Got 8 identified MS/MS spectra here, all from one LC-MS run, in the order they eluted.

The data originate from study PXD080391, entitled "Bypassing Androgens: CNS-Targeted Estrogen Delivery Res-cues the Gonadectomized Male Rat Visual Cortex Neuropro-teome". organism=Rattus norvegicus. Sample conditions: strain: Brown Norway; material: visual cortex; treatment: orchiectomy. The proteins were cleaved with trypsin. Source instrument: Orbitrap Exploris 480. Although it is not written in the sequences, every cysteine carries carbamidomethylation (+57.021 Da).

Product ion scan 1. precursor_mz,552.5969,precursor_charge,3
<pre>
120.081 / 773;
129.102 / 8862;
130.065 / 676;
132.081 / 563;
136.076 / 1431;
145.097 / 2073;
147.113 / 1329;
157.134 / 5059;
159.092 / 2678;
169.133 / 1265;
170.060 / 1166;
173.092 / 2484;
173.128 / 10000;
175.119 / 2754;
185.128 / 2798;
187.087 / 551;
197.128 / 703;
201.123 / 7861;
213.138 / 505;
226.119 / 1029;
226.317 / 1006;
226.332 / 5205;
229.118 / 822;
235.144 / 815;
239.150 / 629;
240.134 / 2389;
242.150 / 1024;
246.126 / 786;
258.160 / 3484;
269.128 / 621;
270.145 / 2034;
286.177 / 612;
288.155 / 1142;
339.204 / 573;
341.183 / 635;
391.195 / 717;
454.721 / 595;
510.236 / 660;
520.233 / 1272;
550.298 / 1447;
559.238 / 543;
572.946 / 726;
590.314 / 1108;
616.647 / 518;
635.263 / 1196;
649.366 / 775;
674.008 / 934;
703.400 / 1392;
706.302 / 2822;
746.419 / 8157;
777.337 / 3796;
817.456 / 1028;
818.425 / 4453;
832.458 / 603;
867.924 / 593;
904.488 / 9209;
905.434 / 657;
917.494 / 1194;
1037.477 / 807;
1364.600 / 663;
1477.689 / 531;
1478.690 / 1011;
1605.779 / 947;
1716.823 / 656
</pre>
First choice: DLQYVEKMENQMK [high]
Modifications: none; Calculated monoisotopic mass: 1654.7695 Da; Intensity explained: 18%; Cleavages seen: 4 of 12; Neutral mass: 1654.769 Da
Ion assignments:
mz,ion
129.102,y(1)-H2O+
201.123,a(2)+
136.076,immonium Y
147.113,y(1)+
229.118,b(2)+
1037.477,y(8)+
510.236,y(8)-H2O++
454.721,y(7)++
Probably co-isolated: LATALQKLEEAEKAADESER/4 at m/z 551.29, with y(1)+ 175.119, b(2)+ 185.128, b(3)+ 286.177, y(3)+ 391.195, y(4)+ 520.233, y(5)+ 635.263, y(6)+ 706.302, y(7)+ 777.337, y(8)+ 905.434

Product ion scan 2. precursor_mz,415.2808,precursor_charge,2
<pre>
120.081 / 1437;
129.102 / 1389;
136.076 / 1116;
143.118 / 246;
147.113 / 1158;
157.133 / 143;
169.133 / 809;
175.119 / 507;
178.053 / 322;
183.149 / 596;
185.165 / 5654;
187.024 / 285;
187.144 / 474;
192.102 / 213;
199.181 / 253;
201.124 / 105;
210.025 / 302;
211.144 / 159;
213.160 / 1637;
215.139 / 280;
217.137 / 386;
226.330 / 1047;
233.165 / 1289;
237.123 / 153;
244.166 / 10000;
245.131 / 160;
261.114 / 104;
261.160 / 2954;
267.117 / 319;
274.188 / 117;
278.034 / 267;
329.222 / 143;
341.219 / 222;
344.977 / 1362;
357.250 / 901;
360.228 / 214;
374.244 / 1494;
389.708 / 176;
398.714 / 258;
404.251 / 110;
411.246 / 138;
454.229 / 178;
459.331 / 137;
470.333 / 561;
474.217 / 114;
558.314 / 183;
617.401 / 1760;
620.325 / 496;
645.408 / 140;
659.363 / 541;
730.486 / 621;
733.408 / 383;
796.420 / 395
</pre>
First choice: VLFLIPK [very high]
Modifications: none; Calculated monoisotopic mass: 828.5473 Da; Intensity explained: 72%; Cleavages seen: 6 of 6; Neutral mass: 828.547 Da
Ion assignments:
mz,ion
244.166,y(2)+
185.165,a(2)+
261.160,int. LF
617.401,y(5)+
213.160,b(2)+
374.244,int. LFL
120.081,immonium F
129.102,y(1)-H2O+
233.165,int. LF-CO
147.113,y(1)+
357.250,y(3)+
730.486,y(6)+
183.149,int. IP-CO
470.333,y(4)+
360.228,b(3)+
211.144,int. IP
Probably co-isolated: IMYTILEHTFHVR/4 at m/z 415.72, with y(1)+ 175.119, b(2)+ 245.131, y(2)+ 274.188, y(3)+ 411.246, y(4)+ 558.314, y(5)+ 659.363, y(6)+ 796.420

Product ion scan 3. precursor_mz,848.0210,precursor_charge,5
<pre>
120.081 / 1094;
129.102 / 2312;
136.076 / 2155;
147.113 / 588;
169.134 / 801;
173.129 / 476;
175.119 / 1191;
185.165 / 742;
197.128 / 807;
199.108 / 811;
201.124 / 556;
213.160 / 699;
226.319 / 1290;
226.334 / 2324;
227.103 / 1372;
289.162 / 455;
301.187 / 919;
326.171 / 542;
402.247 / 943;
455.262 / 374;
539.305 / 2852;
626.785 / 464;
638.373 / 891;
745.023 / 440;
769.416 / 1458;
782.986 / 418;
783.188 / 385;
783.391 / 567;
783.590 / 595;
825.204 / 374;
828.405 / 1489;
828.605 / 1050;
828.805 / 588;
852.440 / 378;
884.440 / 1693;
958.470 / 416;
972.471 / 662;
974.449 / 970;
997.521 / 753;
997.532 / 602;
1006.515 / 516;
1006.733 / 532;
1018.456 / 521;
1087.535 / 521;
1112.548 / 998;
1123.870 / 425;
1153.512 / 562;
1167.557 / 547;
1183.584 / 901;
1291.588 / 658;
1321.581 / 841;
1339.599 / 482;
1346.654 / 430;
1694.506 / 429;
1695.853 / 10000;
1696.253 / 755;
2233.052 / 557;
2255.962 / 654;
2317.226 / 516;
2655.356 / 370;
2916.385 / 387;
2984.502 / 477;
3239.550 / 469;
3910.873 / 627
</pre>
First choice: VPEPNNHTEYASIETGKLPRPEDTLTYADLDMVHLNR [high]
Modifications: none; Calculated monoisotopic mass: 4235.0593 Da; Intensity explained: 38%; Cleavages seen: 17 of 36; Neutral mass: 4235.069 Da
Ion assignments:
mz,ion
539.305,y(4)+
136.076,immonium Y
884.440,y(7)+
769.416,y(6)+
175.119,y(1)+
1112.548,y(9)+
402.247,y(3)+
1183.584,y(10)+
638.373,y(5)+
1321.581,b(12)-H2O+
197.128,b(2)+
169.134,a(2)+
997.521,y(8)+
3910.873,y(34)+
783.590,y(34)^5 3rd isotope
783.391,y(34)^5 2nd isotope
326.171,b(3)+
1018.456,b(9)+
1339.599,b(12)+
2984.502,y(26)+
3239.550,b(29)+
626.785,b(11)++
289.162,y(2)+
1346.654,y(11)+
782.986,y(34)^5
783.188,y(34)^5 isotope
2655.356,y(23)+

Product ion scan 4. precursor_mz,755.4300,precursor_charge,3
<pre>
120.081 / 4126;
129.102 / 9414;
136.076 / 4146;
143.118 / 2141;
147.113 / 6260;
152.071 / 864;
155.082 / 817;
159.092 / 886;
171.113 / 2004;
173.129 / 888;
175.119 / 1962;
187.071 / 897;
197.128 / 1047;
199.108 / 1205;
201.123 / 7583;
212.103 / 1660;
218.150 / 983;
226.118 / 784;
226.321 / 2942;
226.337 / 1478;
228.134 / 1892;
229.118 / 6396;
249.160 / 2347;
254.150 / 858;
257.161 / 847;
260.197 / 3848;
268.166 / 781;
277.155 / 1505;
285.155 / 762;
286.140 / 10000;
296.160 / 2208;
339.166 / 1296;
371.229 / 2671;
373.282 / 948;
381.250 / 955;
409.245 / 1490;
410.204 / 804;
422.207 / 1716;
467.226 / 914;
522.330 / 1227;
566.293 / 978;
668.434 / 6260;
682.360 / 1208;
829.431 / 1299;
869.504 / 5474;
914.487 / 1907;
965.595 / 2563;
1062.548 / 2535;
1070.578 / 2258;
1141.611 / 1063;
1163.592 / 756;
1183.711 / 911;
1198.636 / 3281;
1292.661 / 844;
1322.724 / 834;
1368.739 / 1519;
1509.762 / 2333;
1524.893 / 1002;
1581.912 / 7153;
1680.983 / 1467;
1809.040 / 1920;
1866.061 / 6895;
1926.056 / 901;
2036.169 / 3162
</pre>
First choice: VEGLGAGVGGAGRPFGLTPPTILK [very high]
Modifications: none; Calculated monoisotopic mass: 2263.2689 Da; Intensity explained: 63%; Cleavages seen: 13 of 23; Neutral mass: 2263.268 Da
Ion assignments:
mz,ion
286.140,b(3)+
129.102,y(1)-H2O+
201.123,a(2)+
1581.912,y(16)+
1866.061,y(20)+
229.118,b(2)+
147.113,y(1)+
668.434,y(6)+
869.504,y(18)++
120.081,immonium F
260.197,y(2)+
2036.169,y(22)+
296.160,int. TPP
143.118,int. GL-CO
171.113,int. GL
1809.040,y(19)+
228.134,int. GLG
409.245,int. LTPP
1680.983,y(17)+
522.330,int. PPTIL
199.108,int. TP
1524.893,y(15)+
566.293,b(7)-H2O+
373.282,y(3)+
1183.711,y(11)+
187.071,int. EG
285.155,int. GAGV

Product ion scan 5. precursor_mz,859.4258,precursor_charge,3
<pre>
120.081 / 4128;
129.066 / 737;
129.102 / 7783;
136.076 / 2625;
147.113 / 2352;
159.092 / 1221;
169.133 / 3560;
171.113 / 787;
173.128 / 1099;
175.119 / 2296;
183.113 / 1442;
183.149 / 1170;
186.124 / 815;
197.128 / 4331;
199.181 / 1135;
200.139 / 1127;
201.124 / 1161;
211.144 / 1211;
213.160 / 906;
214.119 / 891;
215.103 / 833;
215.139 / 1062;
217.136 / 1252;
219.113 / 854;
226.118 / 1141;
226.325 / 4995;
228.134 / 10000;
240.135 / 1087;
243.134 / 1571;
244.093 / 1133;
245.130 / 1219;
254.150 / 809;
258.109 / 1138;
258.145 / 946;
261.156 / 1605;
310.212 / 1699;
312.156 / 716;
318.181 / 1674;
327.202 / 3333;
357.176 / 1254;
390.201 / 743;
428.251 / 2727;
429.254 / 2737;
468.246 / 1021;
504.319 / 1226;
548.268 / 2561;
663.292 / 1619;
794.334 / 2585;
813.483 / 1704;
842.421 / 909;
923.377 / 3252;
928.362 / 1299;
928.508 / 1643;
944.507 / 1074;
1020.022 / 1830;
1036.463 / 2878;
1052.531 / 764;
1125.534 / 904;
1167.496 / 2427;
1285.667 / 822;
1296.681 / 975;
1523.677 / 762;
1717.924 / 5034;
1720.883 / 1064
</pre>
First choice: LNVVEQEKIDQLMIEMDGTENK [very high]
Modifications: none; Calculated monoisotopic mass: 2575.2510 Da; Intensity explained: 38%; Cleavages seen: 13 of 21; Neutral mass: 2575.256 Da
Ion assignments:
mz,ion
228.134,b(2)+
129.102,y(1)-H2O+
327.202,b(3)+
923.377,y(8)+
1036.463,y(9)+
794.334,y(7)+
548.268,y(5)+
1167.496,y(10)+
147.113,y(1)+
663.292,y(6)+
261.156,y(2)+
357.176,int. VEQ
200.139,a(2)+
1296.681,b(11)+
1125.534,y(19)++
1523.677,y(13)+
390.201,y(3)+

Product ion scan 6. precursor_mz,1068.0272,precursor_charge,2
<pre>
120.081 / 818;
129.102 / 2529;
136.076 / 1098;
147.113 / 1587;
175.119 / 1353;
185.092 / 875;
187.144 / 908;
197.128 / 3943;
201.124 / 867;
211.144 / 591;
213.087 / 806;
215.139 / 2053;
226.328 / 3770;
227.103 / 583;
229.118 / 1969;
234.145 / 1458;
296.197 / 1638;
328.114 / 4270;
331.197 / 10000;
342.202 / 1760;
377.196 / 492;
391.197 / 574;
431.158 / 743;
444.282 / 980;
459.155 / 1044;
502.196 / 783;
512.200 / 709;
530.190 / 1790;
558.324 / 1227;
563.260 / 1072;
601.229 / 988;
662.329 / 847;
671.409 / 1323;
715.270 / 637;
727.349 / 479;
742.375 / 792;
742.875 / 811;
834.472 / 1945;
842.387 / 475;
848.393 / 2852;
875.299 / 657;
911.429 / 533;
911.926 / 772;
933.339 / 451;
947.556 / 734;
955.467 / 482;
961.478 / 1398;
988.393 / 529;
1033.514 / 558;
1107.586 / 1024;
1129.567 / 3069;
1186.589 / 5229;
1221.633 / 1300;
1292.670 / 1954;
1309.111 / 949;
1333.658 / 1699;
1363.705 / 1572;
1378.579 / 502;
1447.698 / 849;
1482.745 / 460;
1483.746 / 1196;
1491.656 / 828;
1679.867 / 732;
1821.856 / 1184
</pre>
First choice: LTVPDDMAANCIYLNIPSK [very high]
Modifications: only the fixed ones; Calculated monoisotopic mass: 2134.0439 Da; Intensity explained: 53%; Cleavages seen: 14 of 18; Neutral mass: 2134.040 Da
Ion assignments:
mz,ion
331.197,y(3)+
328.114,int. PDD
197.128,b(2)-H2O+
129.102,y(1)-H2O+
215.139,b(2)+
1292.670,y(11)+
834.472,y(7)+
530.190,int. PDDMA
296.197,b(3)-H2O+
147.113,y(1)+
1363.705,y(12)+
234.145,y(2)+
671.409,y(6)+
1221.633,y(10)+
558.324,y(5)+
1821.856,y(16)+
136.076,immonium Y
459.155,int. PDDM
1107.586,y(9)+
601.229,int. PDDMAA
444.282,y(4)+
187.144,a(2)+
911.926,y(16)++ isotope
947.556,y(8)+
391.197,int. YLN
911.429,y(16)++

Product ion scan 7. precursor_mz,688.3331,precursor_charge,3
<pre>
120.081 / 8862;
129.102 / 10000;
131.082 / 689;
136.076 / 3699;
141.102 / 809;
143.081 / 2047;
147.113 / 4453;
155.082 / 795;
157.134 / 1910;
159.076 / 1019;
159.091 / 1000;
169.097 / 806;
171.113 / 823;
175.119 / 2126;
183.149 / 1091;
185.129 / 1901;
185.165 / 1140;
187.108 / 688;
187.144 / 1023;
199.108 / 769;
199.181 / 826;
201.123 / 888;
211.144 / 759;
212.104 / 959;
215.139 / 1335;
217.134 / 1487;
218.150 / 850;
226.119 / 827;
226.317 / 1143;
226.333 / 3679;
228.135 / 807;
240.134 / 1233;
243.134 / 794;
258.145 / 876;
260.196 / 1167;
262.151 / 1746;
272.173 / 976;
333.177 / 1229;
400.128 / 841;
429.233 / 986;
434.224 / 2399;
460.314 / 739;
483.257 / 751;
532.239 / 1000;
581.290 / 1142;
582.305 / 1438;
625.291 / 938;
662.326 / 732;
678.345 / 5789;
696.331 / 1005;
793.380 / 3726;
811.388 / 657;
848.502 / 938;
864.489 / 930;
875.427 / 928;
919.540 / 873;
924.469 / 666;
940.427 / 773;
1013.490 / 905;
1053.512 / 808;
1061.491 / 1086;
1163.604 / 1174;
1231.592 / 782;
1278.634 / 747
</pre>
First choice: LALEKYEEM[Oxidation]FPAFTDSR [high]
Modifications: oxidation on M9; Calculated monoisotopic mass: 2061.9717 Da; Intensity explained: 27%; Cleavages seen: 6 of 16; Neutral mass: 2061.977 Da
Ion assignments:
mz,ion
120.081,immonium F
793.380,y(7)+
136.076,immonium Y
175.119,y(1)+
157.134,a(2)+
185.129,b(2)+
262.151,y(2)+
696.331,y(6)+
532.239,int. PAFTD
625.291,y(5)+

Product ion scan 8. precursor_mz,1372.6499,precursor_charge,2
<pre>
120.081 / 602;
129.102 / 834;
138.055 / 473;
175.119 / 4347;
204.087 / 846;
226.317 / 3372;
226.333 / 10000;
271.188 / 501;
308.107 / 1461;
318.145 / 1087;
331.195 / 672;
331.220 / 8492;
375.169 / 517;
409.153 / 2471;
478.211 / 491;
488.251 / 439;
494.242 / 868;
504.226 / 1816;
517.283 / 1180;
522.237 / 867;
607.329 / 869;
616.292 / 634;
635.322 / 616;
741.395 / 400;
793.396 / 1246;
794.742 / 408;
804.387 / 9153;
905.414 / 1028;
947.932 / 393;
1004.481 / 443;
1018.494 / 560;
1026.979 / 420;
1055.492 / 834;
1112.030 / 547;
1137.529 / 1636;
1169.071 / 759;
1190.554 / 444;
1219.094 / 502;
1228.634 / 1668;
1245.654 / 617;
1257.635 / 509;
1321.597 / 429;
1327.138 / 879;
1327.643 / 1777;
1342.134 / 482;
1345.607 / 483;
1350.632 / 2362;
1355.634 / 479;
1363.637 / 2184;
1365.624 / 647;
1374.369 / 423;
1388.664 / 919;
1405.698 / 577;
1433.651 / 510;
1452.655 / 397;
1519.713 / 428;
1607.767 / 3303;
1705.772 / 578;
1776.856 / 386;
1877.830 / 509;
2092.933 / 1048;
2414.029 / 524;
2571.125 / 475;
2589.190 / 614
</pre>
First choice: FCTLLGGTTADAMCPILEFEADRR [very high]
Modifications: only the fixed ones; Calculated monoisotopic mass: 2743.2768 Da; Intensity explained: 63%; Cleavages seen: 13 of 23; Neutral mass: 2743.285 Da
Ion assignments:
mz,ion
804.387,y(13)++
331.220,y(2)+
175.119,y(1)+
1607.767,y(13)+
409.153,b(3)+
1363.637,prec-H2O++
504.226,b(4)-H2O+
1228.634,y(10)-NH3+
1137.529,b(11)+
308.107,b(2)+
793.396,y(6)+
517.283,y(4)+
2092.933,y(19)-NH3+
905.414,y(7)-NH3+
1388.664,y(11)-NH3+
607.329,a(5)+
494.242,a(4)+
522.237,b(4)+
1055.492,y(19)++
1245.654,y(10)+
635.322,b(5)+
120.081,immonium F
1705.772,y(14)-NH3+
1405.698,y(11)+
1018.494,y(8)-NH3+
1112.030,y(20)++
375.169,int. CTL
1219.094,y(22)++
1190.554,b(12)-H2O+
1004.481,b(10)-H2O+
488.251,int. CTLL
1321.597,b(13)-H2O+
1519.713,y(12)-NH3+
1026.979,y(18)++
947.932,y(16)++